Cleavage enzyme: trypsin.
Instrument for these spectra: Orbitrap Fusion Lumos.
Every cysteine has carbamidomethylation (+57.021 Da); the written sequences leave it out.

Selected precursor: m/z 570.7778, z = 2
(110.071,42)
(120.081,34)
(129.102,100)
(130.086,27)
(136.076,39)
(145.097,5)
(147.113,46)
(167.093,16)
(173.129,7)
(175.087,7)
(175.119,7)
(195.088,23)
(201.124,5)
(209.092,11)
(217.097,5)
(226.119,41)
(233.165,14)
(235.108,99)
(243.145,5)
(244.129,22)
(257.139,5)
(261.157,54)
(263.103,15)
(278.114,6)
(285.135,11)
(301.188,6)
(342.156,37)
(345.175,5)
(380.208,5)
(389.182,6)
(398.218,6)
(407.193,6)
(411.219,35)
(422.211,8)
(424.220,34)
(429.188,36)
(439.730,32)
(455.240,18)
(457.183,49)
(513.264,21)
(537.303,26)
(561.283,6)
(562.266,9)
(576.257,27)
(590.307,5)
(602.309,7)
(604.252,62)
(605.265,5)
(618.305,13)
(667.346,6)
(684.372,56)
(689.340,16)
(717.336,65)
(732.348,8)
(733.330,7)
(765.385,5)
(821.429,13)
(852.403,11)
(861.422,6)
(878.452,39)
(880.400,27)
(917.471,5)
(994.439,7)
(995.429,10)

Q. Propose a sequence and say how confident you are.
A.
1. DFGHFLYNK - confident, 99%

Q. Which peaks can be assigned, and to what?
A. 129.102 is y1-H2O; 235.108 is a2; 717.336 is b6; 604.252 is b5; 684.372 is y5; 261.157 is y2; 457.183 is b4; 147.113 is y1; 110.071 is imm H; 878.452 is y7; 136.076 is imm Y; 342.156 is internal-FGH; 429.188 is a4; 411.219 is y6++; 424.220 is y3; 120.081 is imm F; 439.730 is y7++; 880.400 is b7; 576.257 is a5; 130.086 is y1-NH3; 537.303 is y4; 195.088 is internal-GH; 244.129 is y2-NH3; 513.264 is y8++; 455.240 is internal-GHFL; 167.093 is internal-GH-CO; 689.340 is a6; 263.103 is b2; 821.429 is y6; 852.403 is a7; 285.135 is internal-HF; 562.266 is p-NH3++; 994.439 is b8; 407.193 is y3-NH3; 561.283 is internal-HFLY; 278.114 is internal-YN; 667.346 is y5-NH3; 861.422 is y7-NH3; 398.218 is internal-HFL; 243.145 is y2-H2O; 257.139 is internal-HF-CO

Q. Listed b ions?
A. b2, b4, b5, b6, b7 and b8.